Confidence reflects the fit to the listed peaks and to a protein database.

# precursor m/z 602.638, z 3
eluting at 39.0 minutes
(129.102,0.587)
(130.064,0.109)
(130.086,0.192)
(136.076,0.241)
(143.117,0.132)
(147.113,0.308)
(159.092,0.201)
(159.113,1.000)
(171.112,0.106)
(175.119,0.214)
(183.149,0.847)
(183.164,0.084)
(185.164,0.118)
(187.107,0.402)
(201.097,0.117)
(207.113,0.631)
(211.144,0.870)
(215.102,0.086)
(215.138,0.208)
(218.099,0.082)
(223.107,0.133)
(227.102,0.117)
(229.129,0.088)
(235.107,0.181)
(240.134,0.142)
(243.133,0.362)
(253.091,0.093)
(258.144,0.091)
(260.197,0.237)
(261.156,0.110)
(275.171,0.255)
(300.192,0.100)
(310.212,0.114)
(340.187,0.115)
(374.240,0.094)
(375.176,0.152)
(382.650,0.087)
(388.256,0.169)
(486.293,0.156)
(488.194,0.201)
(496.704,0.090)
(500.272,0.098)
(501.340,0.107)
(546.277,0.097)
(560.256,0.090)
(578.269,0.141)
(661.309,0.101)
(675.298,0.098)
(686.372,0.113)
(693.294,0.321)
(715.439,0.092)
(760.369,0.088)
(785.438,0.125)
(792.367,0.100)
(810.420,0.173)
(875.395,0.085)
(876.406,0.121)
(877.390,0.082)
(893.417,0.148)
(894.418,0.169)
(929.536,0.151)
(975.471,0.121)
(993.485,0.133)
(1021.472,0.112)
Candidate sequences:
* WMHDHGIDVDVIIGAK: 99%
PTMs: none
Chemical formula: C81H124N22O23S
Monoisotopic mass: 1804.8930 Da
Matched intensity: 21%
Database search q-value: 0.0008
Protein: Ferredoxin--NADP+ reductase, subunit alpha (HMP0721_2092, E6MJA7)
Location: 126-141
Species: Pseudoramibacter alactolyticus
Order not fixed by the main ion series: M2-G6, D10-V11, G14-A15
Matched peaks: 147.113 y1+; 275.171 y3+; 388.256 y4+; 501.340 y5+; 715.439 y7+; 929.536 y9+; 810.420 y15++; 382.650 b6++; 877.390 b7+; 496.704 b8++; 129.102 y1-H2O+; 130.086 y1-NH3+; 258.144 y3-NH3+; 159.092 imm. W

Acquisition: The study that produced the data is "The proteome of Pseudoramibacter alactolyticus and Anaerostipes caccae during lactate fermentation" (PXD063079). Species in the dataset: Anaerostipes caccae and Pseudoramibacter alactolyticus. The sample: material: cells; time: mid-exponential phase. Cleaved with trypsin. Instrument = Q Exactive; fragmentation = HCD.